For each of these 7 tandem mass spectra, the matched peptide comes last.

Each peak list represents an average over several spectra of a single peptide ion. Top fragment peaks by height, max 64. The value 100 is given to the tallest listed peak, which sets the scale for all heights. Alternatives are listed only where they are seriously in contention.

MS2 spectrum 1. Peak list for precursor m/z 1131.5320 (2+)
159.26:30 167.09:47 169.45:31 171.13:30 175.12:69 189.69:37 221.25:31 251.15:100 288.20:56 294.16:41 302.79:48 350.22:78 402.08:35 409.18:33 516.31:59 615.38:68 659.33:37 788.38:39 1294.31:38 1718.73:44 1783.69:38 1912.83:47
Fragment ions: 175.12: y1; 251.15: b2; 288.20: y2; 294.16: internal VH[+57.0215]; 350.22: b3; 409.18: internal VH[+57.0215]D; 516.31: y4; 615.38: y5; 659.33: b5; 788.38: b6; 1718.73: y15; 1912.83: y16
ID: LHVH[+57.0215]DENNEC[+57.0215]GIGDVVEIR
Estimated confidence: 0.95
Modified residues: carbamidomethylation on H4 and carbamidomethylation on C10
Chemical formula: C93H148N30O34S

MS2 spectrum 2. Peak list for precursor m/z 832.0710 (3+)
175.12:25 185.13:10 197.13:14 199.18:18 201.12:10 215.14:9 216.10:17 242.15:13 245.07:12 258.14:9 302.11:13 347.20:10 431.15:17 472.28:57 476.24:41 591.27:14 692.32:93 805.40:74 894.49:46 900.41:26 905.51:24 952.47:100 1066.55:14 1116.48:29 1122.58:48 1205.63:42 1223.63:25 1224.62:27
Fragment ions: 175.12: y1; 197.13: internal LT-H2O; 215.14: internal LT; 245.07: internal DE; 302.11: b2; 347.20: y3; 431.15: b3; 476.24: y4; 591.27: y5; 692.32: y6; 805.40: y7; 900.41: b8
ID: WDEVGVDVVAEATGLF[+0.9840]LTDETAR
Estimated confidence: 0.99
Modified residues: deamidation on F16
Chemical formula: C110H168N26O40

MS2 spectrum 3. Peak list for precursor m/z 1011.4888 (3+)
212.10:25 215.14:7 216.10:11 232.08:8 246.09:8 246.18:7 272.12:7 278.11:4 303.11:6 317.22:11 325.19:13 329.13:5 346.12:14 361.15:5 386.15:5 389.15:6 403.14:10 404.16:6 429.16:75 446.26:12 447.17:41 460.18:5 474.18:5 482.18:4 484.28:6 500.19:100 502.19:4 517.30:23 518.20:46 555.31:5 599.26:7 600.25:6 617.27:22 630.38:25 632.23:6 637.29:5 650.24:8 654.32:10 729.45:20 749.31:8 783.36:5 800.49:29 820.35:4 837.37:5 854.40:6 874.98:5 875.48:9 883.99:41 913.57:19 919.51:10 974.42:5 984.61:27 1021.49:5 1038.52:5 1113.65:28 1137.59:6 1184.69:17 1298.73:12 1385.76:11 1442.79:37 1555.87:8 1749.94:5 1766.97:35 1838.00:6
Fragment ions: 212.10: internal PN; 216.10: internal NT; 246.18: y2; 272.12: internal VGD; 278.11: internal GGY; 317.22: y3; 325.19: internal PNL; 446.26: y4; 517.30: y5; 630.38: y6; 729.45: y7; 800.49: y8; 874.98: y18-H2O²⁺; 875.48: y18-NH3²⁺; 883.99: y18²⁺; 913.57: y9; 919.51: y19²⁺; 984.61: y10; 1113.65: y11; 1184.69: y12; 1298.73: y13; 1385.76: y14; 1442.79: y15; 1555.87: y16; 1749.94: y18-NH3; 1766.97: y18; 1838.00: y19
ID: [+100.0160]-MNTAVGDEGGYAPNLGSNAEALAVIAEAVK
Estimated confidence: 0.99
Modified residues: succinylation on the N-terminus
Chemical formula: C129H206N34O48S

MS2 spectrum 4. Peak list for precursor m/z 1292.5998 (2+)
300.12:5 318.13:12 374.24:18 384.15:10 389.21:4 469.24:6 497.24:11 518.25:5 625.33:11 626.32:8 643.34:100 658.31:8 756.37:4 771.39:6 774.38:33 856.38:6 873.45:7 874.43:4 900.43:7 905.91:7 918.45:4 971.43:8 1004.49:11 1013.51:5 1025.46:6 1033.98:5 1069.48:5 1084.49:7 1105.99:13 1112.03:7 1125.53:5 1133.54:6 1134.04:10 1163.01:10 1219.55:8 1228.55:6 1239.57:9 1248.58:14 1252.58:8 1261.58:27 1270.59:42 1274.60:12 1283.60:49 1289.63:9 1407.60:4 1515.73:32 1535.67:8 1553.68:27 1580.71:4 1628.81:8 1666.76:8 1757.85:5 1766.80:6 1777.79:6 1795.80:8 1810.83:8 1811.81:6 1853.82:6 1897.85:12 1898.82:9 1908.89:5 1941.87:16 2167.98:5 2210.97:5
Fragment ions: 300.12: b3-H2O; 318.13: b3; 374.24: y3; 384.15: internal PGDN; 497.24: internal PGDNI; 518.25: b5; 625.33: y6-H2O; 626.32: y6-NH3; 643.34: y6; 658.31: b7-H2O; 756.37: y7-H2O; 771.39: b8-H2O; 774.38: y7; 873.45: y8; 874.43: y8 isotope; 1004.49: y9; 1033.98: y19²⁺; 1069.48: b10; 1125.53: y21-NH3²⁺; 1133.54: y10; 1134.04: y21²⁺; 1283.60: p-H2O²⁺; 1289.63: y12; 1515.73: y14; 1580.71: b15; 1628.81: y15; 1777.79: y16-H2O; 1795.80: y16; 1810.83: b17; 1811.81: b17 isotope; 1908.89: y17; 1941.87: b18; 2210.97: b21
ID: TTDVTGTIELPEGVEMVMPGDNIK + a potassium ion in place of a proton (+37.956 Da) (site open)
Estimated confidence: 0.99

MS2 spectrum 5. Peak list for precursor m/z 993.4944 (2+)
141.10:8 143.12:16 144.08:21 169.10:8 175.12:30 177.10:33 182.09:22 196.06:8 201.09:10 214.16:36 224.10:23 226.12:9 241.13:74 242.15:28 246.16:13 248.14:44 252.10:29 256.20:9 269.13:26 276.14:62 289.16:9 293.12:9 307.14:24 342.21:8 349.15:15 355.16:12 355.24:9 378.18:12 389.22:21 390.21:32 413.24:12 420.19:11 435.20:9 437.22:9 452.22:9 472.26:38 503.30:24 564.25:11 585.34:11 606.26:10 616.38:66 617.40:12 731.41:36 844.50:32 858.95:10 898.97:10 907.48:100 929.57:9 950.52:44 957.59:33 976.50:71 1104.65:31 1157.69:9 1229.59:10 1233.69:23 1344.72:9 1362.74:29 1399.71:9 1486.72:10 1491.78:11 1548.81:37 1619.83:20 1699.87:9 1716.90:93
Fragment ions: 141.10: internal PA-CO; 169.10: internal PA; 175.12: y1; 226.12: internal PAG; 252.10: b2-H2O; 289.16: y2; 342.21: internal LLD; 349.15: b3-H2O; 355.16: internal PAGE; 390.21: y3; 420.19: b4-H2O; 452.22: internal PPAGE; 503.30: y4; 606.26: b6-H2O; 616.38: y5; 731.41: y6; 844.50: y7; 858.95: y15²⁺; 898.97: y16-NH3²⁺; 907.48: y16²⁺; 957.59: y8; 1104.65: y9; 1233.69: y10; 1362.74: y11; 1491.78: y12; 1548.81: y13; 1619.83: y14; 1699.87: y15-NH3; 1716.90: y15
ID: [+58.0055]-NPPAGEEEFLLDLLTNR
Estimated confidence: 0.99
Modified residues: carboxymethylation on the N-terminus
Chemical formula: C87H136N22O31

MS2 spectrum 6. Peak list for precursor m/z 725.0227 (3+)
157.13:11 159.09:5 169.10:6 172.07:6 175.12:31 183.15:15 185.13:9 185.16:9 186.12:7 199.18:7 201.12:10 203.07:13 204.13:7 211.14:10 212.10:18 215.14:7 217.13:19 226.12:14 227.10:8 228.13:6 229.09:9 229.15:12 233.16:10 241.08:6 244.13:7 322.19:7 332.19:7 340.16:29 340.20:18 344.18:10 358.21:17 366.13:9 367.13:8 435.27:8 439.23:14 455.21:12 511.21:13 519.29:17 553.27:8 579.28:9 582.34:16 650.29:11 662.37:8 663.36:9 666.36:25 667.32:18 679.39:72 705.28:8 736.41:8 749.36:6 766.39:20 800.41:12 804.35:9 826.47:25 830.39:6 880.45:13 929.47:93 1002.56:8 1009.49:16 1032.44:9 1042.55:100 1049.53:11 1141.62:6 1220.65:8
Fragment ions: 175.12: y1; 203.07: b2; 212.10: internal PN; 228.13: internal QV; 229.09: internal NN; 322.19: y2; 340.16: internal PNQ; 340.20: y5²⁺; 358.21: internal PFI; 366.13: b3; 435.27: y3; 439.23: internal PNQV; 553.27: internal PNQVN; 582.34: y4; 662.37: y5-NH3; 667.32: internal PNQVNN; 679.39: y5; 705.28: b6; 804.35: b7; 826.47: y6; 929.47: y7; 1032.44: b9; 1042.55: y8; 1141.62: y9
ID: SDYPNQVNNVLCFPFIFR
Estimated confidence: 0.99
Modified residues: none
Chemical formula: C101H145N25O27S

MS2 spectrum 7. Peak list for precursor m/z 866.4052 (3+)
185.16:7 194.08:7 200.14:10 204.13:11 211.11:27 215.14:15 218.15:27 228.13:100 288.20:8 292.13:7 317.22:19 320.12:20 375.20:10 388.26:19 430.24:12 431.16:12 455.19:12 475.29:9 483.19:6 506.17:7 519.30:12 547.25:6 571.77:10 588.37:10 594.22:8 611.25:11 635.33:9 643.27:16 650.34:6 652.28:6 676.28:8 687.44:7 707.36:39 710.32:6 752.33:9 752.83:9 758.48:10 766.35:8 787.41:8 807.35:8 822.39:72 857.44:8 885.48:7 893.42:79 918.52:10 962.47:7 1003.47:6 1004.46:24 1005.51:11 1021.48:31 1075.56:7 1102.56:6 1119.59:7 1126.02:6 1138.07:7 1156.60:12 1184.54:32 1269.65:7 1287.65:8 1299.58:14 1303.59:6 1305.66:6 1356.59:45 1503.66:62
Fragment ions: 204.13: y2; 317.22: y3; 388.26: y4; 475.29: y5; 588.37: y6; 687.44: y7; 758.48: y8; 918.52: y9; 1102.56: y11-NH3; 1119.59: y11; 1287.65: y13-H2O; 1305.66: y13
ID: [+56.0262]-EIGYVHSDMGFDANSC[+57.0215]AVLSAIGK
Estimated confidence: 0.90
Modified residues: propionylation on the N-terminus and carbamidomethylation on C16
Chemical formula: C112H173N29O38S2

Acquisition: Sampled organism(s): Escherichia coli. The fragments were produced by HCD.